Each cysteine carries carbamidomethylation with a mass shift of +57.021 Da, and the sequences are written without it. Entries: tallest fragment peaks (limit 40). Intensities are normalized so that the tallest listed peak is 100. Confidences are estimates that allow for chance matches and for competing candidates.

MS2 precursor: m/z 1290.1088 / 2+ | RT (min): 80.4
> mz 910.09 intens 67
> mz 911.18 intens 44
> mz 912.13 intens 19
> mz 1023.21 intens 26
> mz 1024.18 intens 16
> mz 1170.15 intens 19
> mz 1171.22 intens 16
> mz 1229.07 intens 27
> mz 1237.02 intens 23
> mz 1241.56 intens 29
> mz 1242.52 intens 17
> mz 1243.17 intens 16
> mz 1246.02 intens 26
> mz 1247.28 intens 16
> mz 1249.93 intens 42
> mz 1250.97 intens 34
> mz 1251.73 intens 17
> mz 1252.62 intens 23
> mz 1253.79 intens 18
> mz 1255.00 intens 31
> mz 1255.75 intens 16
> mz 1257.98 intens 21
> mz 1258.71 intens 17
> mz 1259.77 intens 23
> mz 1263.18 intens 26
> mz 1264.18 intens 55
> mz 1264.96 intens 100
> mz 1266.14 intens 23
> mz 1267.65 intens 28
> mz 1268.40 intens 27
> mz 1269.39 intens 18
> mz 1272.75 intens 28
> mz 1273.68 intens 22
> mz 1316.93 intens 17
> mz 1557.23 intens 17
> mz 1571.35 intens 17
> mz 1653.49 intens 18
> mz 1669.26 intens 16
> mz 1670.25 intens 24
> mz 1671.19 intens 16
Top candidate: AAEM[Oxidation]ITQTFGETLFLPETECFK (prob. 60%)
Observed mass: 2578.203 Da
Assigned peaks: y7 = 910.09 | y7 13C = 911.18 | y21(2+) = 1255.00 | y8 = 1023.21 | y9 = 1170.15 | y9 13C = 1171.22 | y8 13C = 1024.18

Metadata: Enzymatic digestion was performed using trypsin. Fragmentation by CID. Fragment masses are of low resolution, good to about 0.5 m/z.